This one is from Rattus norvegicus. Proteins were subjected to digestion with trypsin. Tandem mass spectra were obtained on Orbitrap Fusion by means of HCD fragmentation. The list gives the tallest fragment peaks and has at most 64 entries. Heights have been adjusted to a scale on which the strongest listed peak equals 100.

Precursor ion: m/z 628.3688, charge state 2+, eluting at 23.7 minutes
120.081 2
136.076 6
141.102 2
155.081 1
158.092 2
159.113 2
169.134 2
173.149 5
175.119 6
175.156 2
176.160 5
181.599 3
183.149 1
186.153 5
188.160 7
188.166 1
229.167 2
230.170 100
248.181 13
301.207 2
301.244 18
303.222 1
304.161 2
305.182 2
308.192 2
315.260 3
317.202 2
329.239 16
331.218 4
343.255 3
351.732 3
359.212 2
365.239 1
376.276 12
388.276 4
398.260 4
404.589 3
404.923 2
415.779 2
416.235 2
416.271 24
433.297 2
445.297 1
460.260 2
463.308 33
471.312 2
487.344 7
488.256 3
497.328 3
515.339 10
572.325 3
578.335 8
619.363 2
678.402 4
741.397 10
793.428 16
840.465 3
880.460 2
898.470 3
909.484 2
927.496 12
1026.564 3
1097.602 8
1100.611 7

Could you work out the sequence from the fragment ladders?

Precursor m/z 628.3688 at 2+ works out to 1254.723 Da neutral mass.

y series, read from the C-terminus, beginning at water plus a proton (19.018):
y1 376.276: +357.258 = K(+229.16)
y2 463.308: +87.032 = S
y3 578.335: +115.027 = D
y4 741.397: +163.062 = Y
y5 840.465: +99.068 = V
y6 927.496: +87.031 = S
Last y ion to MH+: 328.23 = V with the terminal +229.16

The b series is read from the N-terminus and starts from a proton (1.007):
b1 329.239: +328.232 = V with the terminal +229.16
b2 416.271: +87.032 = S
b3 515.339: +99.068 = V
b4 678.402: +163.063 = Y
b5 793.428: +115.026 = D
b6 880.460: +87.032 = S
Remainder from the last b ion to MH+ minus water: 357.26 = K(+229.16)

Answer: the peptide is (tmt)-VSVYDSK(tmt), with calculated mass 1254.723 Da.

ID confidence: confident, 99%
Annotated peaks: 136.076: Y immonium; 230.170: intact tag; 301.244: a1; 329.239: b1; 376.276: y1; 388.276: a2; 398.260: b2-H2O; 416.271: b2; 445.297: y2-H2O; 463.308: y2; 487.344: a3; 497.328: b3-H2O; 515.339: b3; 578.335: y3; 619.363: parent-H2O^2; 678.402: b4; 741.397: y4; 793.428: b5; 840.465: y5; 880.460: b6; 909.484: y6-H2O; 927.496: y6